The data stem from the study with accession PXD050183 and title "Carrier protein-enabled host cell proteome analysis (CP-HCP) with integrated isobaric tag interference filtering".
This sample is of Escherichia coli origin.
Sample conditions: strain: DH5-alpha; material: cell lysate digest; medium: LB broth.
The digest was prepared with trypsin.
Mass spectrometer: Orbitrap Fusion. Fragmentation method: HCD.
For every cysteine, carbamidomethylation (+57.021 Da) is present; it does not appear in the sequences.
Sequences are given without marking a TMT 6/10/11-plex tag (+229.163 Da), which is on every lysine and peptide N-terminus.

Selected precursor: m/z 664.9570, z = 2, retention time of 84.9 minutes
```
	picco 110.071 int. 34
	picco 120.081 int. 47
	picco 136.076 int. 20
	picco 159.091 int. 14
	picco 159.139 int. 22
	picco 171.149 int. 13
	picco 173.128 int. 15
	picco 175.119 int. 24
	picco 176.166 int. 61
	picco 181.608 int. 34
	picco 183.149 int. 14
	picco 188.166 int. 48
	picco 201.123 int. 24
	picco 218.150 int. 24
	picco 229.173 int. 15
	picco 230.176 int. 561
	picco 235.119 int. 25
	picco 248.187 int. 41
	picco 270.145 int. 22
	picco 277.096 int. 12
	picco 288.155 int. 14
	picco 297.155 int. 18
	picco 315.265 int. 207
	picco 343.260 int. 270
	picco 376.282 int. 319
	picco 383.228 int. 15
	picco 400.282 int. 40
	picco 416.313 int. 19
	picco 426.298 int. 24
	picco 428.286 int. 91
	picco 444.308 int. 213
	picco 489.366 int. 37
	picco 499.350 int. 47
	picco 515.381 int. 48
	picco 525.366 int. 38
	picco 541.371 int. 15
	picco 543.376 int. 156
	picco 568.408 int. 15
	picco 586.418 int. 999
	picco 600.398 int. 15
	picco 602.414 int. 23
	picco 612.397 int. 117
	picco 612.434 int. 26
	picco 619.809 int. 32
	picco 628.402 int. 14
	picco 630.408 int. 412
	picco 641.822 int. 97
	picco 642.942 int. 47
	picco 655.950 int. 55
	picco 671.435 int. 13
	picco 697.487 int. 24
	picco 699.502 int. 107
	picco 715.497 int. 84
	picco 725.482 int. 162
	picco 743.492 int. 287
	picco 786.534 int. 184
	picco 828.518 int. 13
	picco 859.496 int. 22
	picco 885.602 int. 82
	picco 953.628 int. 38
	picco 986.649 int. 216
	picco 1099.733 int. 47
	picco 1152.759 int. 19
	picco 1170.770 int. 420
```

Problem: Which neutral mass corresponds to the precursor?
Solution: 1327.899 Da, i.e. (m/z − 1.00728) × 2.

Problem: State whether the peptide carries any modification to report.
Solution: None to report.

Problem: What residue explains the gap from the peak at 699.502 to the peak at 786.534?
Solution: Taking the difference yields 87.032, in agreement with serine (S), residue mass 87.032.

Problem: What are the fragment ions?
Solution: 173.128: internal TV-28 | 201.123: internal TV | 315.265: a1 | 343.260: b1 | 376.282: y1 | 416.313: a2 | 426.298: b2-18 | 444.308: b2 | 489.366: y2 | 515.381: a3 | 525.366: b3-18 | 543.376: b3 | 568.408: y3-18 | 586.418: y3 | 602.414: a4 | 612.397: b4-18 | 630.408: b4 | 655.950: parent-18^2 | 699.502: y4 | 715.497: a5 | 725.482: b5-18 | 743.492: b5 | 786.534: y5 | 885.602: y6 | 953.628: b7 | 986.649: y7

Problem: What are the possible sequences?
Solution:
  ITVSIPLK (prob. 99%)